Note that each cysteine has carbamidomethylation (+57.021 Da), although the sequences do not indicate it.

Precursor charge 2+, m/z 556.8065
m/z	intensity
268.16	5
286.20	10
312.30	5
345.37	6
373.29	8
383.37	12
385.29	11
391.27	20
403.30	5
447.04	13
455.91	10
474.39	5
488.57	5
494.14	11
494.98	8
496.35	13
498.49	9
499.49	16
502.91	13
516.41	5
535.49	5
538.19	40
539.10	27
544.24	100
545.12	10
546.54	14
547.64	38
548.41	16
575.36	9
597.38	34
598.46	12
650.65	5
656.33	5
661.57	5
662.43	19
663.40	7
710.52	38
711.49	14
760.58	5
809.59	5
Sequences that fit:
#1 DSTVLTIAHR (prob. 99%)
Mods: none
Calculated monoisotopic mass: 1111.5986 Da
Error: -0.1 ppm
Intensity explained: 38%
Bonds covered: 8 of 9
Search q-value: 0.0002
Observed mass: 1111.598 Da
Residues the ladder does not order: H9-R10
Peak identities: 286.20 -> b3-H2O, 312.30 -> y2, 383.37 -> y3, 385.29 -> b4-H2O, 403.30 -> b4, 455.91 -> y8++, 496.35 -> y4, 499.49 -> y9++, 516.41 -> b5, 547.64 -> p-H2O++, 597.38 -> y5, 598.46 -> y5 M+1, 710.52 -> y6, 711.49 -> y6 M+1, 809.59 -> y7

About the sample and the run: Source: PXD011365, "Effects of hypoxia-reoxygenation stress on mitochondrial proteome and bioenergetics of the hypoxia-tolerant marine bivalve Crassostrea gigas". The sample was sourced from Magallana gigas. Sample conditions: material: gill mitochondria; extract: phosphoprotein-enriched mitochondrial proteins. Digest: trypsin. Fragment tolerance: 0.5 m/z.